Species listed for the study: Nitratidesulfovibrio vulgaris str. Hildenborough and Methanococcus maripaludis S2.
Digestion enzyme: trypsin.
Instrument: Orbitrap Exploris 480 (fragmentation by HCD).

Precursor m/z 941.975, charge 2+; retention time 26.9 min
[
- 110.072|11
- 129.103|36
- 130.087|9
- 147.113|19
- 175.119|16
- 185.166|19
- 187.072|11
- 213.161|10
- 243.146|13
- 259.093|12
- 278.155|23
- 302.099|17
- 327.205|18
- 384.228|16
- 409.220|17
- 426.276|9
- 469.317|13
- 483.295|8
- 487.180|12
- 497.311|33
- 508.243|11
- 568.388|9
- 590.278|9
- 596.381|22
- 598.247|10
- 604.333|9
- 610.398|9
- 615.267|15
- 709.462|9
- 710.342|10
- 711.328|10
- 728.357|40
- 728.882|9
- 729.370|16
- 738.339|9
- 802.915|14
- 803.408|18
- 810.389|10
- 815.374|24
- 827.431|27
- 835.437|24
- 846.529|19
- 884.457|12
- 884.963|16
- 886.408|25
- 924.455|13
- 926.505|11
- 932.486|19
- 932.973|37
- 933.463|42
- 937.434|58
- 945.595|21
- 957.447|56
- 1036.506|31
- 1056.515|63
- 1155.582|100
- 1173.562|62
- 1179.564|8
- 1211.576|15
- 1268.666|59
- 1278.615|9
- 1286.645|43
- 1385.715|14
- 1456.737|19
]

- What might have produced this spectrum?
  #1 DAGENKIVVAAGYADAYR [very high, 99%]

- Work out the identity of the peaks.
  175.12  y(1)
187.07  b(2)
243.15  internal NK
409.22  y(3)
487.18  b(5)
598.25  b(6)-NH3
710.34  b(7)-H2O
711.33  b(7)-NH3
728.36  b(7)
815.37  y(7)
827.43  b(8)
884.46  y(17) 2+
884.96  y(17) 2+ isotope
886.41  y(8)
926.51  b(9)
932.97  precursor-H2O 2+
933.46  precursor-NH3 2+
957.45  y(9)
1056.52  y(10)
1155.58  y(11)
1268.67  y(12)
Apparently also in the isolation window: LVGGVAVIHVGAATETEMK (2+, m/z 941.51): y(1) 147.11, b(2) 213.16, y(2) 278.16, b(4) 327.21, b(6) 497.31, y(4) 508.24, b(7) 596.38, b(8) 709.46, y(6) 738.34, y(9) 937.43, b(10) 945.60, y(10) 1036.51, y(11) 1173.56, y(12) 1286.65, y(13) 1385.72